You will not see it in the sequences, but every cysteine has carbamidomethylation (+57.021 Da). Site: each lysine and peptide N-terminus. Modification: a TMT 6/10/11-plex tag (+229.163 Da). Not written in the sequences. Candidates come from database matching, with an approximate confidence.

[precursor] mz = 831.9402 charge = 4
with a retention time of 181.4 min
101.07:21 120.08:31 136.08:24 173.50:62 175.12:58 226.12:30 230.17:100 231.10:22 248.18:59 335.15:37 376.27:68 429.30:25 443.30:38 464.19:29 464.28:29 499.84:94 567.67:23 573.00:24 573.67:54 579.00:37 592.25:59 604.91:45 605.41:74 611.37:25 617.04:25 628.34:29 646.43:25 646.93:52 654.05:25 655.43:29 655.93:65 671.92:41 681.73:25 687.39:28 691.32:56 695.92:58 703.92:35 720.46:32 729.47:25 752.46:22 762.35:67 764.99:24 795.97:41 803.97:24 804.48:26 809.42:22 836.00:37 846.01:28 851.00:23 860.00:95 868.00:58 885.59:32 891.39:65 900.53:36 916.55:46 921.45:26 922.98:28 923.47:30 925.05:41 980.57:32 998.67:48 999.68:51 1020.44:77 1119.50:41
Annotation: imm(Q) at 101.07, y1 at 175.12, tag ion at 230.17, y2 at 335.15, y3 at 464.19, b9^3 at 579.00, y4 at 592.25, y5 at 691.32, b6^2 at 703.92, y6 at 762.35, b8^2 at 803.97, b8^2 M+1 at 804.48, b9^2 at 868.00, y7 at 891.39, y8 at 1020.44, y9 at 1119.50
First choice: KKM(ox)EADLSQLQTEVEEAVQECR
Probability correct: 98%
PTMs: oxidation on M3; Molecular formula: C131[13C]12H241N34[15N]3O48S2; Monoisotopic mass: 3323.7310 Da; Error: +0.2 ppm; Cleavages seen: 12 of 21; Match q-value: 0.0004; Order taken from the database: K1-D6, L7-S8, L10-E13

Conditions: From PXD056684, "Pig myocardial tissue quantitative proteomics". organism=Sus scrofa domesticus. Sample conditions: strain: Large White; material: myocardial tissue. Proteins were cut into peptides with trypsin. Fragment spectra were generated by HCD and measured on Orbitrap Fusion.